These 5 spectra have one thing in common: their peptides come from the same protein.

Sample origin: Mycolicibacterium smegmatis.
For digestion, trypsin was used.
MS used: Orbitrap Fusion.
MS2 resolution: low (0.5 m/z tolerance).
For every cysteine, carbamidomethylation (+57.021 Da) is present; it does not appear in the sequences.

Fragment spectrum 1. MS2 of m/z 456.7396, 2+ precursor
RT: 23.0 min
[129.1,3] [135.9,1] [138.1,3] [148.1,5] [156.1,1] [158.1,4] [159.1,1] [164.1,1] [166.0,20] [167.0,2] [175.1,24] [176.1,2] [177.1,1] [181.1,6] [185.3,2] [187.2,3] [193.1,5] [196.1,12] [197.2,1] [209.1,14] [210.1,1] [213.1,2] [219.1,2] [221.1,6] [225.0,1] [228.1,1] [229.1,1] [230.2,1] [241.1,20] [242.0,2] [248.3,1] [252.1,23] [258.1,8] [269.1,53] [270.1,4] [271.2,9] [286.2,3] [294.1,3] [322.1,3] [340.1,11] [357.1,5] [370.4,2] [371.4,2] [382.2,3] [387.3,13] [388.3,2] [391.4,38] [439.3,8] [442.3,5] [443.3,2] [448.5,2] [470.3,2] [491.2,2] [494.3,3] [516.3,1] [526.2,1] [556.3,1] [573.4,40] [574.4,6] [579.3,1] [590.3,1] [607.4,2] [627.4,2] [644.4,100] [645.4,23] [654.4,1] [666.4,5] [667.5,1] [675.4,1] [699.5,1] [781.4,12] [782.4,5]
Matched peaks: {"158.1": "y(1)-NH3", "175.1": "y(1)", "241.1": "a(2)", "252.1": "b(2)-NH3", "269.1": "b(2)", "271.2": "y(2)-NH3", "322.1": "b(3)-H2O", "340.1": "b(3)", "387.3": "y(3)", "388.3": "y(3) isotope", "391.4": "y(7)++", "573.4": "y(5)", "574.4": "y(5) isotope", "607.4": "b(6)-H2O", "627.4": "y(6)-NH3", "644.4": "y(6)", "645.4": "y(6) isotope", "781.4": "y(7)", "782.4": "y(7) isotope"}
Best candidate: MHAGEVLR
Estimated confidence: 0.99

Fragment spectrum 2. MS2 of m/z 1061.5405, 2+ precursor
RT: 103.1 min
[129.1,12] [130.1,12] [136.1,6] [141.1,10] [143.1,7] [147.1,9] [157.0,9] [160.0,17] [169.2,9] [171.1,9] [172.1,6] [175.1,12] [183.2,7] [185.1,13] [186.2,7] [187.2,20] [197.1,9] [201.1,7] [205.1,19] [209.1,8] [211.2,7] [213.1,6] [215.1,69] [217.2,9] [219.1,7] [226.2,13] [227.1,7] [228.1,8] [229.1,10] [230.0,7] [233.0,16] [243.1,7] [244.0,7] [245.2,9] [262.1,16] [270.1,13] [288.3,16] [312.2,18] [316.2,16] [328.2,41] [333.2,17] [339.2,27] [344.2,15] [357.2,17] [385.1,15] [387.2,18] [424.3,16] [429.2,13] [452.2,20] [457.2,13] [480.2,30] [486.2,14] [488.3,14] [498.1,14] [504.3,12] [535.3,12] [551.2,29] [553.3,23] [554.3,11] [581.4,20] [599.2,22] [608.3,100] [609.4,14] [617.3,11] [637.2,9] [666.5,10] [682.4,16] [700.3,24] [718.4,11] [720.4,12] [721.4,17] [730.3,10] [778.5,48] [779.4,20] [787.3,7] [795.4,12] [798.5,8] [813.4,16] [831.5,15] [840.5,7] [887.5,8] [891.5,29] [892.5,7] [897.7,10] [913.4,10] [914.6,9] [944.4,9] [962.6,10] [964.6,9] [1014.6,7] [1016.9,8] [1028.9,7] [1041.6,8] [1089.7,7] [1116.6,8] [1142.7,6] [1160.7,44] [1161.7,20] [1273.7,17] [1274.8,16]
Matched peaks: {"129.1": "y(1)-H2O", "147.1": "y(1)", "205.1": "a(2)", "215.1": "b(2)-H2O", "233.0": "b(2)", "262.1": "y(2)", "316.2": "y(3)-NH3", "328.2": "b(3)-H2O", "333.2": "y(3)", "429.2": "b(4)-H2O", "480.2": "y(4)", "551.2": "y(5)", "608.3": "y(6)", "609.4": "y(6) isotope", "720.4": "b(7)", "721.4": "y(7)", "778.5": "y(8)", "779.4": "y(8) isotope", "831.5": "b(8)-H2O", "891.5": "y(9)", "892.5": "y(9) isotope", "944.4": "b(9)-H2O", "962.6": "y(10) or b(9)", "1041.6": "y(11)-H2O", "1160.7": "y(12)", "1161.7": "y(12) isotope", "1273.7": "y(13)", "1274.8": "y(13) isotope"}
Best candidate: MTLTDGTELTPALGIGAFADK
Estimated confidence: 0.99

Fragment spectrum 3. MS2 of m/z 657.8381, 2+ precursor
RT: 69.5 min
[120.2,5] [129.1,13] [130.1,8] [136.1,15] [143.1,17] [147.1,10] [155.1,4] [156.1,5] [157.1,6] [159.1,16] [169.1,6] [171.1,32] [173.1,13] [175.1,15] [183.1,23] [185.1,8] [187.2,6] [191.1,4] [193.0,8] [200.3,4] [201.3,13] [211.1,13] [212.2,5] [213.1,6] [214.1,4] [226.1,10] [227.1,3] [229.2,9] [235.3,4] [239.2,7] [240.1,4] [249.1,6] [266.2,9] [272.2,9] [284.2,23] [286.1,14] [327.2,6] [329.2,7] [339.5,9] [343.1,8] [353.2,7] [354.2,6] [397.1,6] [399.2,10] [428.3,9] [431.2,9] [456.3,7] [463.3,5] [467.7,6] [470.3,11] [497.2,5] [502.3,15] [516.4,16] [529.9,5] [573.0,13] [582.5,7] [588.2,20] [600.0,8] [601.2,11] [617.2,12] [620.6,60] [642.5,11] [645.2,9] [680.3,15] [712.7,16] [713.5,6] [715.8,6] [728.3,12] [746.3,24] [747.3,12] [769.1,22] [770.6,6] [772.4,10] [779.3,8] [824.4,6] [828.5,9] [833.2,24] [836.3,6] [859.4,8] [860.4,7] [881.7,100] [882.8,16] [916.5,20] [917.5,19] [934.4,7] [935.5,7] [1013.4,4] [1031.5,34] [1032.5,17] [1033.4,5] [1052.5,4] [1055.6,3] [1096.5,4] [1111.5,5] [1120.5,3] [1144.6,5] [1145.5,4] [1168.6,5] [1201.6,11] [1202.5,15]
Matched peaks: {"120.2": "imm F", "129.1": "y(1)-H2O", "143.1": "a(2)", "147.1": "y(1)", "171.1": "b(2)", "266.2": "b(3)-H2O or y(2)-H2O", "284.2": "y(2) or b(3)", "399.2": "b(4)", "428.3": "a(5)", "431.2": "y(3)", "456.3": "b(5)", "502.3": "y(4)", "516.4": "y(9)++", "573.0": "y(10)++", "617.2": "y(5)", "680.3": "b(7)-H2O", "746.3": "y(6)", "747.3": "y(6) isotope", "859.4": "y(7)", "916.5": "y(8)", "1031.5": "y(9)", "1032.5": "y(9) isotope", "1144.6": "y(10)", "1145.5": "y(10) isotope", "1168.6": "b(11)", "1201.6": "y(11)"}
Best candidate: IGLDGIEDAFHK
Estimated confidence: 0.99

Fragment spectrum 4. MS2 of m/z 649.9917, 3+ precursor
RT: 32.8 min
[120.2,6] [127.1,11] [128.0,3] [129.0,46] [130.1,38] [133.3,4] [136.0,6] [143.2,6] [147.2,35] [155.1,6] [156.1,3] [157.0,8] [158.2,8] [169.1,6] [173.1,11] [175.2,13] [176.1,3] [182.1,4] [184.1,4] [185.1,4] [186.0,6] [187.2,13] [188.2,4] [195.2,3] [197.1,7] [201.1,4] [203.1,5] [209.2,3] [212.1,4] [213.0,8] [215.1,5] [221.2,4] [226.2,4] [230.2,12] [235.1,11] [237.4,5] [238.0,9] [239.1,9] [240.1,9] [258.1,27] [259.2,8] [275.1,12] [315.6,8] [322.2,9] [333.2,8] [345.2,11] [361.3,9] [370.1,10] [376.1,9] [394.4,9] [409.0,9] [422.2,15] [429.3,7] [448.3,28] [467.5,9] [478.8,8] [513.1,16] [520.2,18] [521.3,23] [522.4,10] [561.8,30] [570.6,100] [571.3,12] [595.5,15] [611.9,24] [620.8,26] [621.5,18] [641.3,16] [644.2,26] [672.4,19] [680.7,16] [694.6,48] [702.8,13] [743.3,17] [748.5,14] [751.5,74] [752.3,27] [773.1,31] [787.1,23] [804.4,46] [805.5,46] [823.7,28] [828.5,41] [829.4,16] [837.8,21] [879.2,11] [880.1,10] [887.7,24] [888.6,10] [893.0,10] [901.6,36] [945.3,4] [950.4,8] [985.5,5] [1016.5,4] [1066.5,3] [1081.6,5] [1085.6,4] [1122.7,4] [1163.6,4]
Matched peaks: {"120.2": "imm F", "129.0": "a(1) or y(1)-H2O", "147.2": "y(1)", "197.1": "b(2)-NH3", "258.1": "y(2)-NH3", "275.1": "y(2)", "370.1": "b(3)", "376.1": "y(3)", "429.3": "y(4)-H2O", "513.1": "b(8)++", "570.6": "b(9)++", "611.9": "b(10)-H2O++", "620.8": "b(10)++", "644.2": "precursor-H2O+++", "694.6": "b(11)++", "751.5": "b(12)++", "787.1": "b(13)++", "828.5": "b(14)-H2O++", "837.8": "b(14)++", "901.6": "b(15)++"}
Best candidate: RGRPHLCFDTFNATQK
Estimated confidence: 0.99

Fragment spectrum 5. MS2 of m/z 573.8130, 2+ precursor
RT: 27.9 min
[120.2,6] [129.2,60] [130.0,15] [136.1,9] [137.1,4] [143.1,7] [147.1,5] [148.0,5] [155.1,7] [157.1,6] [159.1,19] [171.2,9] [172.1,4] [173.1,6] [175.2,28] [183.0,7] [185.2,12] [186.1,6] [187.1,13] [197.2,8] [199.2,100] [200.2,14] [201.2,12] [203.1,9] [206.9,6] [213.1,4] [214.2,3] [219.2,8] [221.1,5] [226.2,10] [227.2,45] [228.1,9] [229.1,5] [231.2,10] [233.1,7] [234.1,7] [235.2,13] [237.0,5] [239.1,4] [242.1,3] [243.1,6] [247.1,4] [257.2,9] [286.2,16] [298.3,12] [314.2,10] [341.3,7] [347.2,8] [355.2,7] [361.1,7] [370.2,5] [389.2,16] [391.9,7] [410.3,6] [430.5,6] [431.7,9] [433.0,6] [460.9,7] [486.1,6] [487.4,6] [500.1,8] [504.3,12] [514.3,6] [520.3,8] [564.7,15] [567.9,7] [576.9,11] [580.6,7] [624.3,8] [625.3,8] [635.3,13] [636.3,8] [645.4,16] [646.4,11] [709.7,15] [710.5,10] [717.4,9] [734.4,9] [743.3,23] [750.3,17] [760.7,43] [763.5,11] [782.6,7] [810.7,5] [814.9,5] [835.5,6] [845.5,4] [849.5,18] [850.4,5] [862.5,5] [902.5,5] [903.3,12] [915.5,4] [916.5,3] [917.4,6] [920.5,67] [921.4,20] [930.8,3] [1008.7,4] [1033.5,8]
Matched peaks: {"129.2": "y(1)-H2O", "147.1": "y(1)", "199.2": "a(2)", "227.2": "b(2)", "257.2": "y(2)-H2O", "298.3": "b(3)", "389.2": "y(3)", "504.3": "y(4)", "564.7": "precursor-H2O++", "635.3": "y(5)", "750.3": "y(6)", "849.5": "y(7)", "850.4": "y(7) isotope", "902.5": "y(8)-H2O", "920.5": "y(8)", "921.4": "y(8) isotope", "1033.5": "y(9)"}
Best candidate: IIAVDMDNKK
Estimated confidence: 0.99

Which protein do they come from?
Zinc-dependent alcohol dehydrogenase AdhE2 (adhE2, I7GBX4).

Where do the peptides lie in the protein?
RGRPHLCFDTFNATQK (101-116), MTLTDGTELTPALGIGAFADK (117-137), IIAVDMDNKK (207-216), IGLDGIEDAFHK (337-348), MHAGEVLR (349-356).

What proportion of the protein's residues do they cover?
Covered residues: 67/363 (18%).